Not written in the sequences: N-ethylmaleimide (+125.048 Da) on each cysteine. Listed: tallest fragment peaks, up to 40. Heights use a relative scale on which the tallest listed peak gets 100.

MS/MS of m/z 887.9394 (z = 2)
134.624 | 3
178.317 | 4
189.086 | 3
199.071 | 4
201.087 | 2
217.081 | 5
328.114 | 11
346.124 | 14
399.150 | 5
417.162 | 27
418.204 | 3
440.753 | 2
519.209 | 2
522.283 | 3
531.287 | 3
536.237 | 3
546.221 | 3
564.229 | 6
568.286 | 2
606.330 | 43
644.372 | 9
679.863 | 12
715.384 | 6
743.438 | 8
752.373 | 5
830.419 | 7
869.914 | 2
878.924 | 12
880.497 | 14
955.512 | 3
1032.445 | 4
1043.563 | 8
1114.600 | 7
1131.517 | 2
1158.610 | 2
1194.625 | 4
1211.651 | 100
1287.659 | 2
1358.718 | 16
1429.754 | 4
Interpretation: DTEAFPAYHVLLNER - high
Modified residues: none
Chemical formula: C80H119N21O25
Monoisotopic mass: 1773.8686 Da
Cleavages seen: 12 of 14
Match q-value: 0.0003
Measured neutral mass: 1773.864 Da
Order not fixed by the main ion series: N13-R15
Annotated peaks:
- y3, 418.204
- y4, 531.287
- y5, 644.372
- y6, 743.438
- y7, 880.497
- y7²⁺, 440.753
- y8, 1043.563
- y8²⁺, 522.283
- y9, 1114.600
- y10, 1211.651
- y10²⁺, 606.330
- y11, 1358.718
- y11²⁺, 679.863
- y12, 1429.754
- y12²⁺, 715.384
- y14²⁺, 830.419
- b2, 217.081
- b3, 346.124
- b4, 417.162
- b5, 564.229
- b9, 1032.445
- b10, 1131.517
- y10-NH3, 1194.625
- b2-H2O, 199.071
- b3-H2O, 328.114
- b4-H2O, 399.150
- b5-H2O, 546.221
- a2, 189.086
- a5, 536.237
- internal-EA, 201.087
- internal-PAYHV, 568.286

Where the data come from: The study's record names Yarrowia lipolytica and Rhodotorula toruloides. The proteins had been digested by trypsin. Ion dissociation was performed by HCD.